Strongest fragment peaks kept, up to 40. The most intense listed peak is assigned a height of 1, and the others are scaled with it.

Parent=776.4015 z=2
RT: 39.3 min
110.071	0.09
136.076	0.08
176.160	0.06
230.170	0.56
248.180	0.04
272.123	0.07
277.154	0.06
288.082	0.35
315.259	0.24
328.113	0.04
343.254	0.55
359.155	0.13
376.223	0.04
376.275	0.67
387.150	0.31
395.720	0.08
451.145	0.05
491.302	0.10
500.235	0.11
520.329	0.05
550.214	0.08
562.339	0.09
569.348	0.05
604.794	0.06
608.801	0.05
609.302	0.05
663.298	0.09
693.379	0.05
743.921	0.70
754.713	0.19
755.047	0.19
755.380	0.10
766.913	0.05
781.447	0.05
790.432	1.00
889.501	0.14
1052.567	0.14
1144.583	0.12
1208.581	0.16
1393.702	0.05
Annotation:
mz,ion
376.275,y(1)
491.302,y(2)
562.339,y(3)
693.379,y(4)
790.432,y(5)
889.501,y(6)
1052.567,y(7)
288.082,b(3)
387.150,b(4)
500.235,b(5)
663.298,b(6)
359.155,a(4)
272.123,int. GDV
277.154,int. IY
376.223,int. VIY
136.076,immonium Y
230.170,tag ion
Match: DGDVIYVPMADK(tmt)
Confidence in the match: 99%
Theoretical neutral mass: 1550.7853 Da; Mass error: +2.0 ppm; Matched intensity: 56%; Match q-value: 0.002; Protein: Polysaccharide export outer membrane protein (E8L03_20180, A0ABX6NK97); Location: 265-276; Protein's organism: Oceanidesulfovibrio marinus; Order not fixed by the main ion series: D1-D3

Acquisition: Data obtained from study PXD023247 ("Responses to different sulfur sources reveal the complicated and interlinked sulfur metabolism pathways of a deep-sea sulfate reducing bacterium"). Species: Oceanidesulfovibrio marinus. Conditions of this sample: run type: fraction series; strain: CS1; material: cells. Proteolysis was carried out with trypsin. Spectra were acquired by HCD fragmentation; the instrument was Q Exactive Plus.